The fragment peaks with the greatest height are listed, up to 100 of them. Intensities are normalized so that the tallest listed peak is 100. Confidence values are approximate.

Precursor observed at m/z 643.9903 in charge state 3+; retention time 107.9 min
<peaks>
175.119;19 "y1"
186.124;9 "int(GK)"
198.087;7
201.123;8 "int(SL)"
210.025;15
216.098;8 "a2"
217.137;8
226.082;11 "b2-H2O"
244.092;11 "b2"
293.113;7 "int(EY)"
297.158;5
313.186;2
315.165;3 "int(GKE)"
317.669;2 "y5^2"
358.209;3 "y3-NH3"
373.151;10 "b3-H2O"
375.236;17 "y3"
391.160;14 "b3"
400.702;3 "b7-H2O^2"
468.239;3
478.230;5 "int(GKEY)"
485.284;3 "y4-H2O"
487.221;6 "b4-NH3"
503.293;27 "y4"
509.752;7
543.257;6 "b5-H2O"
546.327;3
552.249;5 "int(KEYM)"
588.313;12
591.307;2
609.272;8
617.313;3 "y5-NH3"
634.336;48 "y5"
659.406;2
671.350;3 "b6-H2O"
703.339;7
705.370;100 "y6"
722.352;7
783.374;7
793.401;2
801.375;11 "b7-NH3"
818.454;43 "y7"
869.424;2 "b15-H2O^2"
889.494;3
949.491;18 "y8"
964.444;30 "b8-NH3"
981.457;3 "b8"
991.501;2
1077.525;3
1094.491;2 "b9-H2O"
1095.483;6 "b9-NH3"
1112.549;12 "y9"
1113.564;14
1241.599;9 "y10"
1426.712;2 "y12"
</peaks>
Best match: QDFLGKEYMIAMQSLR
P(correct): 0.99
PTMs: none; Formula: C85H136N22O25S2; Error: +0.1 ppm; Measured neutral mass: 1928.949 Da

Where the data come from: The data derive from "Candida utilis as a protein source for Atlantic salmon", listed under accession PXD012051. The sample under study is from Salmo salar. Experimental condition: material: blood plasma. Cleavage enzyme: trypsin. Spectra from Q Exactive.